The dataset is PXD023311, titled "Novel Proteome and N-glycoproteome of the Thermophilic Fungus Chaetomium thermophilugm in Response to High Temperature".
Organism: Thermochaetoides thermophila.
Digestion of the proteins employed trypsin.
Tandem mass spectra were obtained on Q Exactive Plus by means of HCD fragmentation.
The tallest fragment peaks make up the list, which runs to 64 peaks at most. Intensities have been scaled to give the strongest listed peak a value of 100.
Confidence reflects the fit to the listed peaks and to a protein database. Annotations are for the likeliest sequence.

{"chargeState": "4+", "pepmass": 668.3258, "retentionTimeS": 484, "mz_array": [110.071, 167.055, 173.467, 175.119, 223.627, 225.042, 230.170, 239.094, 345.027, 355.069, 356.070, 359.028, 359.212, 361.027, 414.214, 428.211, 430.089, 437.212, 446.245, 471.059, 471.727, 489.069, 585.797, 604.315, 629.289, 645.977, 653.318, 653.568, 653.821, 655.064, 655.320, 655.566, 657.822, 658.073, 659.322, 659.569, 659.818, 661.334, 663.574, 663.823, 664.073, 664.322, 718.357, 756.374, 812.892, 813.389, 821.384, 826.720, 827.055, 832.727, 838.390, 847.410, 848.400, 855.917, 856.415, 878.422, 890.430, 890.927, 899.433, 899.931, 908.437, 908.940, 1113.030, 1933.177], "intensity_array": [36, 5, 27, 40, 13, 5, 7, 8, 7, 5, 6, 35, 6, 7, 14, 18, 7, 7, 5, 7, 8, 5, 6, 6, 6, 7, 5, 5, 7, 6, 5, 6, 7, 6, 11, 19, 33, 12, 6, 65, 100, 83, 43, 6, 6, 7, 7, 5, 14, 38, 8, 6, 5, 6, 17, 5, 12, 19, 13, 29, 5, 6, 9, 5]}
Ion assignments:
y1 175.119
y3++ 223.627
y8++ 437.212
y11++ 585.797
y17++ 908.437
b1 359.212
b2 446.245
b4 604.315
b5 661.334
b6 718.357
b7++ 428.211
b8++ 471.727
b11++ 629.289
b15++ 855.917
b16++ 899.433
b21++ 1113.030
b23+++ 832.727
y15-NH3++ 812.892
y16-NH3++ 856.415
y17-NH3++ 899.931
b15-NH3++ 847.410
b16-H2O++ 890.430
b16-NH3++ 890.927
precursor-H2O++++ 663.823
precursor-NH3++++ 664.073
imm. H 110.071
whole tag 230.170
precursor-NH3++++ 13C 664.322
y15-NH3++ 13C 813.389
y17++ 13C 908.940
Peptide call: [TMT6plex]-ESSAGGHSSNNSRPISPSAGDRDR, confident
Modifications: a TMT 6/10/11-plex tag on the N-terminus; Monoisotopic mass: 2669.2705 Da; Mass error: +1.4 ppm; Bond coverage: 13 of 23; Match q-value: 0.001; Measured neutral mass: 2669.274 Da